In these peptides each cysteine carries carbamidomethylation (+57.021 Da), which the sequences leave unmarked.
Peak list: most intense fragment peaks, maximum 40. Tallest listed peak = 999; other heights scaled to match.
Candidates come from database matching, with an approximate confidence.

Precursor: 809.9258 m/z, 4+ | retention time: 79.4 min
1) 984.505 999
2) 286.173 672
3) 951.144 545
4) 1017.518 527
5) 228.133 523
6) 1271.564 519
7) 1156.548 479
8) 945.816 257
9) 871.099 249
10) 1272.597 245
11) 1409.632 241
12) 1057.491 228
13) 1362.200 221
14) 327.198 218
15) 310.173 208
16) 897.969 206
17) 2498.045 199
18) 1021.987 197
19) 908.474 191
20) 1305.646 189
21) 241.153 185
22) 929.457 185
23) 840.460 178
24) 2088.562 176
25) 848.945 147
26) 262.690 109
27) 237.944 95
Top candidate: SVVVQLTLAFREGTINVHDVETQFNQYK at M+1 (high)
Calculated monoisotopic mass: 3234.6673 Da; Source protein: Mucin-1 (MUC1, P15941); Observed mass: 3235.674 Da (M+1 peak); Order not shown by the fragments: S1-V3, T7-H18, E21-Q26, Y27-K28
Assignments:
- b3, 286.173
- y2, 310.173
- y23^3, 908.474
- y24^3, 951.144
- y8, 1057.491
- y9, 1156.548
- y10, 1271.564
- y22^2, 1305.646
- y23^2, 1362.200

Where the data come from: Origin (species): Homo sapiens. Fragmentation technique: HCD.